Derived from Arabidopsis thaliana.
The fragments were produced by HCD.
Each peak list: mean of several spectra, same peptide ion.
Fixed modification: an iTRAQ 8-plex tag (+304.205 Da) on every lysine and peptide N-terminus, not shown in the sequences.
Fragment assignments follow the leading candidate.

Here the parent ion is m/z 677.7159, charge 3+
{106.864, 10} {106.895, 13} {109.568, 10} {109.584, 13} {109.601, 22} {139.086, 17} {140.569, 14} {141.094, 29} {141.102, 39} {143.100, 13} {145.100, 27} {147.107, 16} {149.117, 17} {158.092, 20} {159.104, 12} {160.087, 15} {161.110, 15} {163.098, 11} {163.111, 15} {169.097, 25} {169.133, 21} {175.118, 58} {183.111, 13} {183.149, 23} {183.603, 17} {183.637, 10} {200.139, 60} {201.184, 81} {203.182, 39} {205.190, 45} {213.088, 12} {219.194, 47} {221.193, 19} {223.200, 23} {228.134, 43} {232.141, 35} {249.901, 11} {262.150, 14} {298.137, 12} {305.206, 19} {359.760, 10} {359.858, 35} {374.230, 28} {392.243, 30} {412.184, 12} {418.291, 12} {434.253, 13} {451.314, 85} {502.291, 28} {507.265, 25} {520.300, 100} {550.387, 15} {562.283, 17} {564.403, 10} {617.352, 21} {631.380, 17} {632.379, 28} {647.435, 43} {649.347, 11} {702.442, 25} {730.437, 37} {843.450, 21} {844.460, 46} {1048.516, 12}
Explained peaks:
  451.314 y1 +K
  550.387 y2 +V
  647.435 y3 +P
  392.243 b1 +S
  520.300 b2 +Q
  617.352 b3 +P
  730.437 b4 +I
  502.291 b2-H2O
  702.442 a4
  298.137 int PAE
  412.184 int PAEN
  305.206 whole tag
Possible identities:
- SQPIPAENNEPVK - almost certain, 99%
Elemental formula: C75[13C]14H147N23[15N]2O28; Calculated mass: 2030.1258 Da; Share of listed intensity explained: 26%